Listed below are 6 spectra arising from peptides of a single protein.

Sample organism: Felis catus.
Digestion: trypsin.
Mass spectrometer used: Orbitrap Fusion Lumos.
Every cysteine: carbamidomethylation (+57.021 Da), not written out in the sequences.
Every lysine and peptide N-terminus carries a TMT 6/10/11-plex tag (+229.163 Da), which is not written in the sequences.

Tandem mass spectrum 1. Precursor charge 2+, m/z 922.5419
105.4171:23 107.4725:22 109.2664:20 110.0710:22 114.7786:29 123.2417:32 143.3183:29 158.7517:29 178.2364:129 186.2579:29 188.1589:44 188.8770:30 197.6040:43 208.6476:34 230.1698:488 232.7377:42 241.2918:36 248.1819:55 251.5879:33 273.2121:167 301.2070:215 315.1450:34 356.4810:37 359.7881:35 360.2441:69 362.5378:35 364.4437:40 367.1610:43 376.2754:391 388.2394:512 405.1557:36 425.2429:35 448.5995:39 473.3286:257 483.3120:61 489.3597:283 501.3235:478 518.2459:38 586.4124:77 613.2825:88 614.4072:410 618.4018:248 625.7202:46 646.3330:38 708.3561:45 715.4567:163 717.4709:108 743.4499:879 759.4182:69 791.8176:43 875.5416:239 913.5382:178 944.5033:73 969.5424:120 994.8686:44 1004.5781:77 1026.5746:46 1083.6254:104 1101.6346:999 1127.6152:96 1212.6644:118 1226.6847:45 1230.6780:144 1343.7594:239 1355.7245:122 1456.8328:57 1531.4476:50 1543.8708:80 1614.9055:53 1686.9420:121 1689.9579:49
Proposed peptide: ASILEPEGTVEIK
Posterior probability: 0.99
Other possibilities: none close
Fragment assignments: y1 (376.2754) | y2 (489.3597) | y3 (618.4018) | y4 (717.4709) | y6 (875.5416) | y7 (1004.5781) | y8 (1101.6346) | y9 (1230.6780) | y10 (1343.7594) | y11 (1456.8328) | y12 (1543.8708) | b1 (301.2070) | b2 (388.2394) | b3 (501.3235) | b4 (614.4072) | b5 (743.4499) | b7 (969.5424) | b8 (1026.5746) | b9 (1127.6152) | b10 (1226.6847) | b11 (1355.7245) | y8-H2O (1083.6254) | y9-H2O (1212.6644) | b3-H2O (483.3120) | a1 (273.2121) | a2 (360.2441) | a3 (473.3286) | a4 (586.4124) | a5 (715.4567) | parent-H2O++ (913.5382) | internal PEGTVE (613.2825) | intact tag (230.1698)

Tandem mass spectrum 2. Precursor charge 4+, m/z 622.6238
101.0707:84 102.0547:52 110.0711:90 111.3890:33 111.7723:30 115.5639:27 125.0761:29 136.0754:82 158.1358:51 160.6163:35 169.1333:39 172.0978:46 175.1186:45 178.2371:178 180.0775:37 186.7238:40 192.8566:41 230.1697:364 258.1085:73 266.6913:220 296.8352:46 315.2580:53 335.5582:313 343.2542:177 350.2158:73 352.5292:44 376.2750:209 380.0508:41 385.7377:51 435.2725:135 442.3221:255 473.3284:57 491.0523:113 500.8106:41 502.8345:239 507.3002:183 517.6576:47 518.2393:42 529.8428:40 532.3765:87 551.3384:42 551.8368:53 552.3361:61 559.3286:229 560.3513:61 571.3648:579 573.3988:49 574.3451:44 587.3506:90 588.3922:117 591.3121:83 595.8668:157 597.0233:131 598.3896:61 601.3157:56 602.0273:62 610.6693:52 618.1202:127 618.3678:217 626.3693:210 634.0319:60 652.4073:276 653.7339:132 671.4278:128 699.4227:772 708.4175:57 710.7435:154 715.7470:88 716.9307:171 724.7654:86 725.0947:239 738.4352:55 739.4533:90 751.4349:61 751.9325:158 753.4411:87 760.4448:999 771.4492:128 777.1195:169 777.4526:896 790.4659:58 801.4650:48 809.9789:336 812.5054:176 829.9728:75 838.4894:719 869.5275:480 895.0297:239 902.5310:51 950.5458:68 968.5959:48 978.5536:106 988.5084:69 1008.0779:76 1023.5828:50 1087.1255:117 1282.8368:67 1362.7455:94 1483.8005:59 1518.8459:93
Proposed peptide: LVEQLGVSELADKDRK
Posterior probability: 0.99
Other possibilities: none close
Fragment assignments: y1 (376.2750) | y2 (532.3765) | y2++ (266.6913) | y4++ (502.8345) | y4+++ (335.5582) | y5++ (560.3513) | y6++ (595.8668) | y7++ (652.4073) | y7+++ (435.2725) | y8++ (716.9307) | y9++ (760.4448) | y9+++ (507.3002) | y10++ (809.9789) | y11++ (838.4894) | y11+++ (559.3286) | y12++ (895.0297) | y12+++ (597.0233) | y14++ (1023.5828) | y15+++ (715.7470) | b1 (343.2542) | b2 (442.3221) | b3 (571.3648) | b4 (699.4227) | b5 (812.5054) | b6 (869.5275) | b7 (968.5959) | b14++ (978.5536) | y5-H2O++ (551.3384) | y5-NH3++ (551.8368) | y6-NH3++ (587.3506) | y8-NH3++ (708.4175) | y9-H2O++ (751.4349) | y9-NH3++ (751.9325) | y10-NH3++ (801.4650) | y11-NH3++ (829.9728) | y13-NH3++ (950.5458) | a1 (315.2580) | a4 (671.4278) | parent-H2O++++ (618.1202) | parent-NH3++++ (618.3678) | internal EQ (258.1085) | Imm-Q (101.0707) | Imm-E (102.0547) | intact tag (230.1697) | y5-NH3++ isotope (552.3361)

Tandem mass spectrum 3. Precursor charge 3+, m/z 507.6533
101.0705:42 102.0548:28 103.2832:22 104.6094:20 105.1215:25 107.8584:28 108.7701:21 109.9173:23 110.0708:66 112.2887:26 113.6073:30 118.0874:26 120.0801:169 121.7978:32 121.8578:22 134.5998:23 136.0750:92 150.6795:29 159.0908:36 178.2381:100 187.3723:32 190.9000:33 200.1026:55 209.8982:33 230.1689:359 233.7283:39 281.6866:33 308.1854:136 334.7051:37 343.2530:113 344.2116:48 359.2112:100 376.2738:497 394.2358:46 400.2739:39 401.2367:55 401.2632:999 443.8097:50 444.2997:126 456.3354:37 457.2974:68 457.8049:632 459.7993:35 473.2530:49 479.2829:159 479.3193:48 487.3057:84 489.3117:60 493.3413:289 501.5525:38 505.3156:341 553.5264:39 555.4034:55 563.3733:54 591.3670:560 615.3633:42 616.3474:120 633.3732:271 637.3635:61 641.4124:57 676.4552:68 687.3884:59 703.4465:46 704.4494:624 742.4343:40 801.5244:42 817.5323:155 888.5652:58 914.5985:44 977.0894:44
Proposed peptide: ITFLIAQEK
Posterior probability: 0.99
Other possibilities: none close
Fragment assignments: y1 (376.2738) | y2 (505.3156) | y3 (633.3732) | b1 (343.2530) | b2 (444.2997) | b3 (591.3670) | b4 (704.4494) | b5 (817.5323) | b6 (888.5652) | y2-H2O (487.3057) | y3-H2O (615.3633) | y3-NH3 (616.3474) | y3-H2O++ (308.1854) | y4-NH3 (687.3884) | a3 (563.3733) | a4 (676.4552) | internal AQ (200.1026) | Imm-Q (101.0705) | Imm-E (102.0548) | Imm-F (120.0801) | intact tag (230.1689)

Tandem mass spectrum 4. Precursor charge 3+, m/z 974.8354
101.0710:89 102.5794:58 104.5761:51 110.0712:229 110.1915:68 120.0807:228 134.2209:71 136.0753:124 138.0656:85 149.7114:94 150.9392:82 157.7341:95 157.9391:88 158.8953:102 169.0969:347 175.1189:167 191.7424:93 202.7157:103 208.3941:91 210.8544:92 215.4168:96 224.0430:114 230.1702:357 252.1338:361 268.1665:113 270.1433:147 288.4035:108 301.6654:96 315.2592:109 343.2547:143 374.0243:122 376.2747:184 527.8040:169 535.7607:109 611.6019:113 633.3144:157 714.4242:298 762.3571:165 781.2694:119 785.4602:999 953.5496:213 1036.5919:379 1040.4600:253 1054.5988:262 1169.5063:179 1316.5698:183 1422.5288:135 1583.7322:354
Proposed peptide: IIEEAPATIATPAVFEFMEQCAVR
Posterior probability: 0.99
Other possibilities: none close
Fragment assignments: y1 (175.1189) | y5 (633.3144) | y6 (762.3571) | y8 (1040.4600) | y9 (1169.5063) | y10 (1316.5698) | y13 (1583.7322) | b1 (343.2547) | b4 (714.4242) | b5 (785.4602) | b7 (953.5496) | b8 (1054.5988) | b8-H2O (1036.5919) | a1 (315.2592) | internal AP (169.0969) | internal PAT-H2O (252.1338) | internal PAV (268.1665) | internal PAT (270.1433) | Imm-Q (101.0710) | Imm-F (120.0807) | intact tag (230.1702)

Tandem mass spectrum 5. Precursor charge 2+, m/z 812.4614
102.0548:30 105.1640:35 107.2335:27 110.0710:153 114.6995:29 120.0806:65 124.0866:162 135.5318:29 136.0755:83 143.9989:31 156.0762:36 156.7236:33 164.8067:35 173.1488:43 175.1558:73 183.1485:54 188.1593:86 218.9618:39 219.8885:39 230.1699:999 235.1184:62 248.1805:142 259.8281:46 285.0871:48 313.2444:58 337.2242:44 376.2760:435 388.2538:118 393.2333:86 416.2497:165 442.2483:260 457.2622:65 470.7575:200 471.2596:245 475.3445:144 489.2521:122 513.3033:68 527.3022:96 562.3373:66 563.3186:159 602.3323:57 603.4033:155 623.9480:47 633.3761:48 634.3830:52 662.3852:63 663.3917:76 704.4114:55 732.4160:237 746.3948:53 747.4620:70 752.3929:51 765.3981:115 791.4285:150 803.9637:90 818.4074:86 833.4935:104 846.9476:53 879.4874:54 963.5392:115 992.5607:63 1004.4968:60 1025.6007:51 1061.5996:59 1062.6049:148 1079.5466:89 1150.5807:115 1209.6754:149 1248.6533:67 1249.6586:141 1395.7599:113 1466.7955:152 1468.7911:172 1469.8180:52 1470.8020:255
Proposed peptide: WFVETEGAVK
Posterior probability: 0.99
Other possibilities: none close
Fragment assignments: y1 (376.2760) | y2 (475.3445) | y4 (603.4033) | y6 (833.4935) | y8 (1061.5996) | b1 (416.2497) | b2 (563.3186) | b3 (662.3852) | b4 (791.4285) | b9 (1248.6533) | a1 (388.2538) | Imm-E (102.0548) | Imm-F (120.0806) | intact tag (230.1699)

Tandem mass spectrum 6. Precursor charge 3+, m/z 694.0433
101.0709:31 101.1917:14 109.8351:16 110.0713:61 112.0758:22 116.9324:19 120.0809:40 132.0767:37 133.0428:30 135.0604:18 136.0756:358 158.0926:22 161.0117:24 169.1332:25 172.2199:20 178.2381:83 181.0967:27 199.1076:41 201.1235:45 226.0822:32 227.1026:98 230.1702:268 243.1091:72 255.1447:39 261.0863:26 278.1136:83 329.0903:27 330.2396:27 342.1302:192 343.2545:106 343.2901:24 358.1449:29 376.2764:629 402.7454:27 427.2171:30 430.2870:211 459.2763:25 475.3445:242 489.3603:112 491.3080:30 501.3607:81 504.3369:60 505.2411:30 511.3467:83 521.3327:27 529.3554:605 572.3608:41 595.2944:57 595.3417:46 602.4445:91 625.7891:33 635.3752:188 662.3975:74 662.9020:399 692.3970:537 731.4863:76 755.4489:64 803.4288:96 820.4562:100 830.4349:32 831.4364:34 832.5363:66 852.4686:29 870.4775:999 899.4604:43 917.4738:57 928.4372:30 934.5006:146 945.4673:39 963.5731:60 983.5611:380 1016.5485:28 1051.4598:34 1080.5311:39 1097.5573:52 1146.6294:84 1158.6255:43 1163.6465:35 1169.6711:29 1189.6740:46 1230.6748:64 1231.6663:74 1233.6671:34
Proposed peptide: ISVPEDIYNQGCVK
Posterior probability: 0.99
Other possibilities: none close
Fragment assignments: y1 (376.2764) | y2 (475.3445) | y3 (635.3752) | y4 (692.3970) | y5 (820.4562) | y6 (934.5006) | y7 (1097.5573) | b1 (343.2545) | b2 (430.2870) | b3 (529.3554) | b5 (755.4489) | b6 (870.4775) | b7 (983.5611) | b8 (1146.6294) | y5-NH3 (803.4288) | y6-NH3 (917.4738) | y7-NH3 (1080.5311) | b3-H2O (511.3467) | b6-H2O (852.4686) | a3 (501.3607) | internal PE-CO (199.1076) | internal PE (227.1026) | internal NQ (243.1091) | internal YN (278.1136) | internal PED (342.1302) | Imm-Q (101.0709) | Imm-C(cam) (133.0428) | Imm-Y (136.0756) | intact tag (230.1702)

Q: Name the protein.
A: acetyl-CoA carboxylase (ACACB, A0ABI8AE72).